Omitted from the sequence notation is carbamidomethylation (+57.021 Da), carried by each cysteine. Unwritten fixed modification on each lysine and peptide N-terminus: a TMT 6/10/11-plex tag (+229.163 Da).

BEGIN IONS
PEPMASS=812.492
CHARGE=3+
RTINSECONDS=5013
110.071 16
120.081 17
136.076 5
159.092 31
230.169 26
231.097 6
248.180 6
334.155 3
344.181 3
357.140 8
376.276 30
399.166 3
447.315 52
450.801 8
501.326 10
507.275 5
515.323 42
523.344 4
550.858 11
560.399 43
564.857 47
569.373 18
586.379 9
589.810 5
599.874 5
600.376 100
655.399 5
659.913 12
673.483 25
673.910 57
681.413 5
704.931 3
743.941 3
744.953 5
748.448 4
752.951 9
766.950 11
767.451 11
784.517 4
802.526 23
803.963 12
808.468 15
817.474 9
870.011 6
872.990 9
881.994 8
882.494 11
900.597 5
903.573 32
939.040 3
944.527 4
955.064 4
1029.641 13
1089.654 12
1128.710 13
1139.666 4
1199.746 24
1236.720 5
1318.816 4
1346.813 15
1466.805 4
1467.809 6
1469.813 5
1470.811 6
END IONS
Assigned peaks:
ion	m/z
immonium F	120.081
immonium W	159.092
tag ion	230.169
int TE	231.097
int FW	334.155
int TEL	344.181
y1	376.276
y2	447.315
b4++	450.801
b5++	515.323
y3	560.399
b6++	564.857
b7++	600.376
y4	673.483
b8++	673.910
b9++	766.950
b9++ isotope	767.451
y5-H2O	784.517
y5	802.526
b10-H2O++	808.468
b10++	817.474
b11-H2O++	872.990
b11++	881.994
b11++ isotope	882.494
b4	900.597
y6	903.573
b5	1029.641
y7	1089.654
b6	1128.710
b7	1199.746
y8	1236.720
a8	1318.816
b8	1346.813
Top hit: LKAEEVAFWTELLAK
Chance of being right: 99%
Modified residues: only the fixed ones
Backbone bonds with an ion: 11 of 14
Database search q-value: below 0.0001

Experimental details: organism=Mus musculus. Sample conditions: strain: C57BL/6N; sex: male and female mixed in TMT set. Proteolytic enzyme: trypsin. Instrument: Orbitrap Exploris 240, HCD.